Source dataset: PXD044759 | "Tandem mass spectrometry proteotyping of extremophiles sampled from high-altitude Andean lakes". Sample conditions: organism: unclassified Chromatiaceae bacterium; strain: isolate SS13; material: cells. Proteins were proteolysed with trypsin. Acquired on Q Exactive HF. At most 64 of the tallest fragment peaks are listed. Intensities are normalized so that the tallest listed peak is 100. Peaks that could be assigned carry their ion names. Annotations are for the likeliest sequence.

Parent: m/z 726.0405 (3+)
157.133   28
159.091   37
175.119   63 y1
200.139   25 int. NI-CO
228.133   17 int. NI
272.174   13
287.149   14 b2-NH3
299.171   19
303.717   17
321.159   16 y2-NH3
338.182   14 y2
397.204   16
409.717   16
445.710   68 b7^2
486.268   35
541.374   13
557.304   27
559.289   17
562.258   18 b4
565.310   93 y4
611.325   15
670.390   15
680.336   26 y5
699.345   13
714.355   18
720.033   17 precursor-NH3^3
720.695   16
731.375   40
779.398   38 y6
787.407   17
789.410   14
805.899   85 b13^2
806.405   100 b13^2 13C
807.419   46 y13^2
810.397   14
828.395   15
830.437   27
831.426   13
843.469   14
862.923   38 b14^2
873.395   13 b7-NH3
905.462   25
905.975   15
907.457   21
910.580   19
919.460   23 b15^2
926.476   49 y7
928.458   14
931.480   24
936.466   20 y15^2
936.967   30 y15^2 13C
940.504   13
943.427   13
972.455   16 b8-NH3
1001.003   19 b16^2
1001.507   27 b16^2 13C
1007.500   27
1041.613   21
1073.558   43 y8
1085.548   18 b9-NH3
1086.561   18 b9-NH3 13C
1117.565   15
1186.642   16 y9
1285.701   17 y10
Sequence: FREEGRDVLFFVDNIYR isolated at M+1
Chance of being right: 99%
PTMs: none
Molecular formula: C100H147N27O28
Observed mass: 2175.100 Da (M+1 peak)
Stretches of unproven order: F1-R2, G5-D7